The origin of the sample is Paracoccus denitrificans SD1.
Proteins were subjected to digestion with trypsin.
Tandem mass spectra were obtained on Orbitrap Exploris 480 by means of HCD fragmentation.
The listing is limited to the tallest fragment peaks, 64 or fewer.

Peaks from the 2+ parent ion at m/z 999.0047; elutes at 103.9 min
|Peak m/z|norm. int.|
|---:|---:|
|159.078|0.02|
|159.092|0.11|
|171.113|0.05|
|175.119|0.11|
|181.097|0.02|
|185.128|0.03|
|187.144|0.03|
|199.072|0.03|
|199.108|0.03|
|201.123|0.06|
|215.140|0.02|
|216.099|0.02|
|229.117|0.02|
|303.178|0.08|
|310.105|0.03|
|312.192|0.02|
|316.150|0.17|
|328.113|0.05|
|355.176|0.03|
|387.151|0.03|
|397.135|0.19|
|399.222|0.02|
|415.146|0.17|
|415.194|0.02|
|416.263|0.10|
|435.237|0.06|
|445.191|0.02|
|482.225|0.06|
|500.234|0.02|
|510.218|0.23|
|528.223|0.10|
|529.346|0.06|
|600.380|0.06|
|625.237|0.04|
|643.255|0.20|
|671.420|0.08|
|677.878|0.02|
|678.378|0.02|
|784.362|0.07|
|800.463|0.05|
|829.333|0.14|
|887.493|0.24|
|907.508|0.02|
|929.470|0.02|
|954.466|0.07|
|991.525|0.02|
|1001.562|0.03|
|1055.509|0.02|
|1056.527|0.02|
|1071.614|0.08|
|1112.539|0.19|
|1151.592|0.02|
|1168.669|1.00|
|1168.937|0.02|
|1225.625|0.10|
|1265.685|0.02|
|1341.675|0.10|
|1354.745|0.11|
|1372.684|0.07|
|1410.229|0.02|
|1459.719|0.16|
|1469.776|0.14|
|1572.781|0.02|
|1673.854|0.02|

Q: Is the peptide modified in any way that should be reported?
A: Yes. Modification list: cyclisation to pyroglutamate on the N-terminus.

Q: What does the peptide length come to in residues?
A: It contains 18 residues.

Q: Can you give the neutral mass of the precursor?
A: 1995.995 Da, calculated as (m/z − 1.00728) × 2.

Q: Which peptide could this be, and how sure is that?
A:
- (-17.03)-QSESLDWPALSEAALLQR (0.99)

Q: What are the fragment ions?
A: Imm-W = 159.092, y1 = 175.119, int. AL = 185.128, b2 = 199.072, int. SL = 201.123, int. LD = 229.117, y2 = 303.178, b3-H2O = 310.105, int. SLD = 316.150, b3 = 328.113, int. WPA = 355.176, a4 = 387.151, b4-H2O = 397.135, b4 = 415.146, int. LDW = 415.194, y3 = 416.263, int. ESLD = 445.191, b5-H2O = 510.218, y4 = 529.346, y5 = 600.380, b6 = 643.255, y6 = 671.420, y12²⁺ = 677.878, y12²⁺ M+1 = 678.378, y7 = 800.463, b7 = 829.333, y8 = 887.493, y10 = 1071.614, y11 = 1168.669, y12 = 1354.745, y13 = 1469.776
Another precursor seems to contribute: AGVPTISFLGTGIFSDYPR/2 at m/z 999.52, with y3 = 435.237, y6 = 784.362, y8 = 954.466, y9 = 1055.509, y10 = 1112.539, y11 = 1225.625, y12 = 1372.684, y13 = 1459.719, y15 = 1673.854